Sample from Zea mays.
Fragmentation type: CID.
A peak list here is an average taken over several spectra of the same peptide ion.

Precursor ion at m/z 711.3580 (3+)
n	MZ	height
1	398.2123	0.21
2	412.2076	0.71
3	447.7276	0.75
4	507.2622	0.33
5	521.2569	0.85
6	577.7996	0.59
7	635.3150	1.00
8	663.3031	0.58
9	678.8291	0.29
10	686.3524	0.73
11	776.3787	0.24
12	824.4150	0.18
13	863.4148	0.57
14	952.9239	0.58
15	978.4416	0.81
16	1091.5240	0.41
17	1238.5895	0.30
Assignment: FDRPAVHAFLDSLMDLER
Conf.: 90%
Runners-up: -
Modifications: none | Monoisotopic mass: 2131.0521 Da | Cleavages seen: 8 of 17
Fragment annotation: y(5) (663.30); y(6) (776.38); y(7) (863.41); y(8) (978.44); y(9) (1091.52); y(10) (1238.59); b(6) (686.35); b(7)^2+ (412.21); b(8)^2+ (447.73); b(9)^2+ (521.26); b(10)^2+ (577.80); b(11)^2+ (635.32); b(12)^2+ (678.83)